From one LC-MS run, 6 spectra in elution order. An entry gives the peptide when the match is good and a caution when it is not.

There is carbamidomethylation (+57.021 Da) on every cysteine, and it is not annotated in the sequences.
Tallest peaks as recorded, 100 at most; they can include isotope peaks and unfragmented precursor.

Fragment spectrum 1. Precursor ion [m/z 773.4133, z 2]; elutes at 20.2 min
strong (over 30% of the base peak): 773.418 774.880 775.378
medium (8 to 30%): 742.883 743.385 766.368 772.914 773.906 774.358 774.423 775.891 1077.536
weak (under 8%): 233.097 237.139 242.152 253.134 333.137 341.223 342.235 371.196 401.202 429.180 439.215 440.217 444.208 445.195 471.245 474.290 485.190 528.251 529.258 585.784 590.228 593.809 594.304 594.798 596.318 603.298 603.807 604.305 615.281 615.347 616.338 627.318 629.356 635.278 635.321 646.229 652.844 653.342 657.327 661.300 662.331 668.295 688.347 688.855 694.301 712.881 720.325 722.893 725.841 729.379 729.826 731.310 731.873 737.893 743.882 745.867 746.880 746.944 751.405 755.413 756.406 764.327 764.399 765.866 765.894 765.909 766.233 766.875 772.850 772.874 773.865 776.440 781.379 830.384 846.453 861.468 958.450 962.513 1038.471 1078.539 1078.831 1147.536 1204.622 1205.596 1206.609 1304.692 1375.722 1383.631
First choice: AVAVQN(+0.98)TNTAEVVTK, 0.90
Peak labels: b3 = 242.152; b4 = 341.223; internal TAEV = 401.202; internal VQN(+0.98)T = 444.208; y11-H2O^2 = 594.304; y11-NH3^2 = 594.798; y11^2 = 603.298; y6-NH3 = 629.356; y12^2 = 652.844; y12^2 13C = 653.342; y13^2 = 688.347; y14-NH3^2 = 729.379; y14^2 = 737.893; parent-H2O^2 = 764.399; b8-H2O = 781.379; y8 = 861.468; y9 = 962.513; y10 = 1077.536; y10 13C = 1078.539; y11 = 1205.596; y11 13C = 1206.609; y12 = 1304.692; y13 = 1375.722

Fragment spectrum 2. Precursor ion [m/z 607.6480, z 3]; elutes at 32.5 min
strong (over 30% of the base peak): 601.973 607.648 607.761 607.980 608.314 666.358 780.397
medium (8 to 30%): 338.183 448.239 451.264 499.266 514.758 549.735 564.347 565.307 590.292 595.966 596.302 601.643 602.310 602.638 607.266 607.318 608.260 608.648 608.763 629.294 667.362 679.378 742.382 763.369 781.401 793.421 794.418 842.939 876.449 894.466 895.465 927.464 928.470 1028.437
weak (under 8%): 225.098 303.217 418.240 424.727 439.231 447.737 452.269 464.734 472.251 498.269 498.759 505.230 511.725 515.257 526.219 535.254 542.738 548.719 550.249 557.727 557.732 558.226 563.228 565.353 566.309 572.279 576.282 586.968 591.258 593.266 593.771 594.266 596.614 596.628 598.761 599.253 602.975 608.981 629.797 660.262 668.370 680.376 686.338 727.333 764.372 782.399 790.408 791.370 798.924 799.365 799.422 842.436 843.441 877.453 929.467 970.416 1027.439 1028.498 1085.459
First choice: HSLLLN(+0.98)NTFNTFDRK, 0.98
Peak labels: b2 = 225.098; y2 = 303.217; b3 = 338.183; y3 = 418.240; b8-NH3^2 = 439.231; b8^2 = 447.737; b4 = 451.264; b4 13C = 452.269; y8^2 = 514.758; y8^2 13C = 515.257; b5 = 564.347; y4 = 565.307; b5 13C = 565.353; y4 13C = 566.309; parent-H2O^3 = 601.643; parent-NH3^3 = 601.973; parent-NH3^3 13C = 602.310; parent-NH3^3 13C2 = 602.638; parent-NH3^3 13C3 = 602.975; parent^3 = 607.648; parent^3 13C = 607.980; parent^3 13C2 = 608.314; parent^3 13C3 = 608.648; y10^2 = 629.294; y10^2 13C = 629.797; y5 = 666.358; y5 13C = 667.362; y5 13C2 = 668.370; b6 = 679.378; b6 13C = 680.376; y12^2 = 742.382; y6-NH3 = 763.369; y6-NH3 13C = 764.372; y6 = 780.397; y6 13C = 781.401; y6 13C2 = 782.399; y13-NH3^2 = 790.408; b7 = 793.421; b7 13C = 794.418; y13^2 = 798.924; y13^2 13C = 799.422; y14^2 = 842.436; y14^2 13C = 842.939; y14^2 13C2 = 843.441; b8-H2O = 876.449; b8-H2O 13C = 877.453; b8 = 894.466; b8 13C = 895.465; y7 = 927.464; y7 13C = 928.470; y7 13C2 = 929.467; y8 = 1028.498

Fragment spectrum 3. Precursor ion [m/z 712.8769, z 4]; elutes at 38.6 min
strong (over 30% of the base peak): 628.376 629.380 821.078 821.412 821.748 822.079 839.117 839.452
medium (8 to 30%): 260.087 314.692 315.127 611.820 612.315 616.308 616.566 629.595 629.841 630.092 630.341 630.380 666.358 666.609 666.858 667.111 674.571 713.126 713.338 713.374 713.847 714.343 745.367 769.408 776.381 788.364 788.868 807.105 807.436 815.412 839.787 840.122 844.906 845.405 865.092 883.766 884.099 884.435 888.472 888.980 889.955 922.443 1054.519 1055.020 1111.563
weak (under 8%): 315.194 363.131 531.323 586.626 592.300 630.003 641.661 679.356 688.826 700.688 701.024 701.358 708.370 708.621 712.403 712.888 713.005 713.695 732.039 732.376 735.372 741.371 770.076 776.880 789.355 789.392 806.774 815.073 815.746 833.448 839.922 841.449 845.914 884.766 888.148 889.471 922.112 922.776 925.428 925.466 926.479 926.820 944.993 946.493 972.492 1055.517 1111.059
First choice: ADFPIGDKLN(+0.98)GEIDHIENKIPTAIAR, 0.70
Peak labels: y6^2 = 314.692; y6^2 13C = 315.194; y5 = 531.323; y6 = 628.376; y6 13C = 629.380; y23^4 = 629.595; y23^4 13C = 629.841; y23^4 13C2 = 630.092; y23^4 13C3 = 630.341; y24^4 = 666.358; y24^4 13C = 666.609; y24^4 13C2 = 666.858; y24^4 13C3 = 667.111; parent-H2O^4 = 708.370; parent-NH3^4 = 708.621; y22^3 = 806.774; y22^3 13C = 807.105; y22^3 13C2 = 807.436; y23^3 = 839.117; y23^3 13C = 839.452; y23^3 13C2 = 839.787; y23^3 13C3 = 840.122; y24^3 = 888.148; y17^2 = 946.493; b19^2 = 1054.519; b19^2 13C = 1055.020; b19^2 13C2 = 1055.517; b20^2 = 1111.059; b20^2 13C = 1111.563

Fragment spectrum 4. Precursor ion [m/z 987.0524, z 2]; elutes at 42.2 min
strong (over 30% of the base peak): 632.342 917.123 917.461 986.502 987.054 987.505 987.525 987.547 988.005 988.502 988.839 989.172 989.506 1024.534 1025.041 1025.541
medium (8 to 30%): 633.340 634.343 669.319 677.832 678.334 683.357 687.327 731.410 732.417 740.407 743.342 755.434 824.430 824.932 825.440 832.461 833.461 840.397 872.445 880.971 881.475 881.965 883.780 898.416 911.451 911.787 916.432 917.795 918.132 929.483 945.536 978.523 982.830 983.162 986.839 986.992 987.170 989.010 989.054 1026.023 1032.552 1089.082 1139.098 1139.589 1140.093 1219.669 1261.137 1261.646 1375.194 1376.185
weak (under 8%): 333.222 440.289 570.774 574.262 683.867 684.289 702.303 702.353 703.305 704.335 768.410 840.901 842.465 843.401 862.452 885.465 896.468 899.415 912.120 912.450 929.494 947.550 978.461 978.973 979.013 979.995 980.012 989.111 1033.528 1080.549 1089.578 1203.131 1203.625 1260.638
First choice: VILNN(+0.98)SLSSVITVPMASVK, 0.85; alternatively VILN(+0.98)NSLSSVITVPMASVK, 0.10
The fragments leave the site open.
Peak labels under the best match: b4 = 440.289; y6 = 632.342; y6 13C = 633.340; y6 13C2 = 634.343; y7 = 731.410; y7 13C = 732.417; b7 = 755.434; y16^2 = 824.430; y16^2 13C = 824.932; y16^2 13C2 = 825.440; y8 = 832.461; b8 = 842.465; y17-NH3^2 = 872.445; y17^2 = 880.971; y17^2 13C = 881.475; b9 = 929.494; y9 = 945.536; parent-NH3^2 = 978.523; parent^2 = 987.054

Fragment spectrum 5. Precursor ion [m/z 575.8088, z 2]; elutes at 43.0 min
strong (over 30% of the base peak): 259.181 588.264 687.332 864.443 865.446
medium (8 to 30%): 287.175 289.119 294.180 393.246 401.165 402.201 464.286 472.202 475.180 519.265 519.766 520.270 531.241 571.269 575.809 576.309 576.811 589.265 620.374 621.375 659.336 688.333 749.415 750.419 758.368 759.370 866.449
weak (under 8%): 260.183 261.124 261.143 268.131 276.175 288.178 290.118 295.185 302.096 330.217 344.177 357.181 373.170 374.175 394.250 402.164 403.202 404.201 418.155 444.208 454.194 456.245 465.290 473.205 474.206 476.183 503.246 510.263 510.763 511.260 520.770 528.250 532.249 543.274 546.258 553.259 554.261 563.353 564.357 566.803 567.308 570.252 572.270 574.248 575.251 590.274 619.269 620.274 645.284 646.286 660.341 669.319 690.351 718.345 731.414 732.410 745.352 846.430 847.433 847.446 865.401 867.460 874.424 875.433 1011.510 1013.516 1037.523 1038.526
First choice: (+26.02)-LFDEGVAVFK, 0.85
Peak labels: a2 = 259.181; a2 13C = 260.183; b2 = 287.175; b2 13C = 288.178; y2 = 294.180; y2 13C = 295.185; internal DEG = 302.096; y3 = 393.246; y3 13C = 394.250; internal DEGV = 401.165; b3 = 402.201; b3 13C = 403.202; y4 = 464.286; y4 13C = 465.290; a4 = 503.246; b4 = 531.241; b4 13C = 532.249; y5 = 563.353; y5 13C = 564.357; parent-H2O^2 = 566.803; b5-H2O = 570.252; parent^2 = 575.809; parent^2 13C = 576.309; parent^2 13C2 = 576.811; b5 = 588.264; b5 13C = 589.265; b5 13C2 = 590.274; y6 = 620.374; y6 13C = 621.375; a6 = 659.336; a6 13C = 660.341; b6-H2O = 669.319; b6 = 687.332; b6 13C = 688.333; y7 = 749.415; y7 13C = 750.419; b7 = 758.368; b7 13C = 759.370; y8-H2O = 846.430; y8-H2O 13C = 847.433; y8 = 864.443; y8 13C = 865.446; y8 13C2 = 866.449; y8 13C3 = 867.460; y9 = 1011.510

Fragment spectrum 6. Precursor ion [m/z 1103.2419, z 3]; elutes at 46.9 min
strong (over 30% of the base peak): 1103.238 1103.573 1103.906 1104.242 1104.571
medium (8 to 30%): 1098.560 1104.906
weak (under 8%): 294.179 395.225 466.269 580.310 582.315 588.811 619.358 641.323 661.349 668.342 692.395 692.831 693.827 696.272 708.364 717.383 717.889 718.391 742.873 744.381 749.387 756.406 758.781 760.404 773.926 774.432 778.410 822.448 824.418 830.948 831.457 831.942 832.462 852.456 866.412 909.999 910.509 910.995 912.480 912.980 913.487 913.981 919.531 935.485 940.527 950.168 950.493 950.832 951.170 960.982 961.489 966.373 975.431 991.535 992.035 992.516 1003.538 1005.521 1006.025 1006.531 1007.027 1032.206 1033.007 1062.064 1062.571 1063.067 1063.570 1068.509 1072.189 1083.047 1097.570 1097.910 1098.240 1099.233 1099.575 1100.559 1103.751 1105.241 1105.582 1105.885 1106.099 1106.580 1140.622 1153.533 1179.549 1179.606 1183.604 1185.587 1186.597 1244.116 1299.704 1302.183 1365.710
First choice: LN(+0.98)GLRPVTAGPENLINYWISYNLQNATFK, 0.80; alternatively LNGLRPVTAGPEN(+0.98)LINYWISYNLQNATFK, 0.15
The fragments leave the site open.
Peak labels under the best match: y2 = 294.179; y3 = 395.225; y4 = 466.269; y5 = 580.310; y11-NH3^2 = 641.323; y6 = 708.364; b14^2 = 717.383; b14^2 13C = 717.889; y12^2 = 742.873; b15^2 = 773.926; b15^2 13C = 774.432; b16-NH3^2 = 822.448; y13^2 = 824.418; b16^2 = 830.948; b16^2 13C = 831.457; b17^2 = 912.480; b17^2 13C = 912.980; b17^2 13C2 = 913.487; b17^2 13C3 = 913.981; y8 = 935.485; b18^2 = 1005.521; b18^2 13C = 1006.025; b18^2 13C2 = 1006.531; b18^2 13C3 = 1007.027; b19^2 = 1062.064; b19^2 13C = 1062.571; b19^2 13C2 = 1063.067; b19^2 13C3 = 1063.570; parent-NH3^3 = 1097.570; parent-NH3^3 13C = 1097.910; parent-NH3^3 13C2 = 1098.240; y9 = 1098.560; parent^3 = 1103.238; parent^3 13C = 1103.573; parent^3 13C2 = 1103.906; parent^3 13C3 = 1104.242; y10 = 1185.587; y10 13C = 1186.597; b22^2 = 1244.116

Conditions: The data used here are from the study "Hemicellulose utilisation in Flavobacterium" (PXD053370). The sample was prepared from Flavobacterium sp. F52. Whole-cell proteomics of Flavobacterium strains grown on xyloglucan versus glucose as sole carbon source to identify the machinery for xyloglucan utilisation. Triplicate cultures were compared by label-free quantification, revealing an induced polysaccharide utilisation locus (XyGUL). Conditions of this sample: strain: DSM2064 (UW101); material: whole cells; medium: minimal A medium with xyloglucan. Digestion protease: trypsin. Instrument of acquisition: Orbitrap Fusion.